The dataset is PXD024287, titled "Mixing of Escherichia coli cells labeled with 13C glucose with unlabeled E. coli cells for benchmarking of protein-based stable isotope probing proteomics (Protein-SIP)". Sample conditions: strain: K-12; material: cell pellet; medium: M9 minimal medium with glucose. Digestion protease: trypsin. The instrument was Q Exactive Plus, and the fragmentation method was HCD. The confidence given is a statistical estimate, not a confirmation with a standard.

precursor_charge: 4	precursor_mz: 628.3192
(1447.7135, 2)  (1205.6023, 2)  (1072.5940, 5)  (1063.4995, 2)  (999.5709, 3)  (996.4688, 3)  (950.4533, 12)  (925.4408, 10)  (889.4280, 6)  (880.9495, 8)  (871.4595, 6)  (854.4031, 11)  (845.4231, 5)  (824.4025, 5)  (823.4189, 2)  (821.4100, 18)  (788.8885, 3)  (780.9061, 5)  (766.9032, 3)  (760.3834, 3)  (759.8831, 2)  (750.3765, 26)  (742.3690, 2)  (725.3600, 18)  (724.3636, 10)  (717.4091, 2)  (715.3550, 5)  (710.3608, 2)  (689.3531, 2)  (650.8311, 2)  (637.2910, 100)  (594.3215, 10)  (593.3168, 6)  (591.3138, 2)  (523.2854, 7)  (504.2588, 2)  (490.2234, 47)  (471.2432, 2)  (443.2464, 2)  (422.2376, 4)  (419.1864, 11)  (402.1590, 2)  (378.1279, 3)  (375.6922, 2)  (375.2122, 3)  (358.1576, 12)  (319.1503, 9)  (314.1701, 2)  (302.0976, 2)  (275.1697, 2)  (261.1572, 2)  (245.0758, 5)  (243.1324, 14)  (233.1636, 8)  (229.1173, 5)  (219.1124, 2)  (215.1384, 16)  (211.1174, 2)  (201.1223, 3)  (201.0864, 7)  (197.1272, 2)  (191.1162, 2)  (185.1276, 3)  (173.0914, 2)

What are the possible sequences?
  IEDLRPFKADDFIEALFARED	near certain, 99%

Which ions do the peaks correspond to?
173.0914 -> int. EA-CO | 185.1276 -> int. AL | 191.1162 -> int. FA-CO | 201.0864 -> int. EA | 215.1384 -> a(2)+ | 219.1124 -> int. FA | 233.1636 -> int. FI-CO | 243.1324 -> b(2)+ | 245.0758 -> y(2)-H2O+ | 261.1572 -> int. FI | 302.0976 -> int. ADD | 314.1701 -> int. IEA | 319.1503 -> y(5)++ | 358.1576 -> b(3)+ | 375.2122 -> int. FAR | 375.6922 -> y(6)++ | 378.1279 -> int. DDF | 402.1590 -> y(3)-NH3+ | 419.1864 -> y(3)+ | 443.2464 -> a(4)+ | 471.2432 -> b(4)+ | 490.2234 -> y(4)+ | 593.3168 -> b(10)++ | 637.2910 -> y(5)+ | 650.8311 -> b(11)++ | 715.3550 -> b(12)-H2O++ | 724.3636 -> b(12)++ | 750.3765 -> y(6)+ | 780.9061 -> b(13)++ | 821.4100 -> y(7)+ | 845.4231 -> b(14)++ | 871.4595 -> b(7)+ | 880.9495 -> b(15)++ | 950.4533 -> y(8)+ | 999.5709 -> b(8)+ | 1447.7135 -> b(12)+
Likely also present: IDEIAFAEAAEMATFGAK, charge 3, m/z 628.97; its peaks: 229.1173 -> b(2)+ | 275.1697 -> y(3)+ | 422.2376 -> y(4)+ | 523.2854 -> y(5)+ | 594.3215 -> y(6)+ | 725.3600 -> y(7)+ | 760.3834 -> b(7)+ | 854.4031 -> y(8)+ | 889.4280 -> b(8)+ | 925.4408 -> y(9)+